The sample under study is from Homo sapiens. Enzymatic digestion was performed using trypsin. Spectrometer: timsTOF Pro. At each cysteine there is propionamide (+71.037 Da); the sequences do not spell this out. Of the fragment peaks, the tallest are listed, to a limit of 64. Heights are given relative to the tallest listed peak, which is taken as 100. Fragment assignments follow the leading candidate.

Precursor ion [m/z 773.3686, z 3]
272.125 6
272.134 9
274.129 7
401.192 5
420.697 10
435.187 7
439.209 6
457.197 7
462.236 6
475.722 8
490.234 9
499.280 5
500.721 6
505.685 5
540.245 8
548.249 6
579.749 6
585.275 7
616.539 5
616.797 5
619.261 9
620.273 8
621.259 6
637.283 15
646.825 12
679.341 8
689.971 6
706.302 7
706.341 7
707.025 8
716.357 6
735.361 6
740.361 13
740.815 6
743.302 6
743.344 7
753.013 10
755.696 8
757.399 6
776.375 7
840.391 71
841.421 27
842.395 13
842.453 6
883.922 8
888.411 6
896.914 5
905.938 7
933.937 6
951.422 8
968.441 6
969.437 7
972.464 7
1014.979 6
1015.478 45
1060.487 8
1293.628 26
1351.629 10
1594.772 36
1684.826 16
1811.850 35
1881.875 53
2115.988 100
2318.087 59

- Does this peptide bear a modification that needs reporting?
  Yes, the peptide is modified: oxidation on M20.

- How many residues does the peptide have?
  It contains 21 residues.

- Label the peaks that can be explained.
  272.125: b3-H2O
420.697: y8++
435.187: int(SFAE)
475.722: y9-H2O++
490.234: b5-H2O
540.245: y10-NH3++
585.275: y5
619.261: b6-H2O
637.283: b6
646.825: y12++
679.341: y7-CH4SO
706.302: b7-H2O
743.344: y7
840.391: y8
841.421: y15++
896.914: y16-H2O++
905.938: y16++
951.422: y9-NH3
968.441: y9
969.437: y9 iso1
1014.979: y18++
1594.772: y14
1881.875: y17
2115.988: y19
2318.087: prec

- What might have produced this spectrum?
  TTSFAESCKPVQQPSAFGSM[Oxidation]K
Probability: 99%
Not ruled out: none close

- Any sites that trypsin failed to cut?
  Zero missed sites.

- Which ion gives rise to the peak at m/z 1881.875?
  m/z 1881.875 represents y17, namely the last 17 residues (AESCKPVQQPSAFGSMK), charge 1+.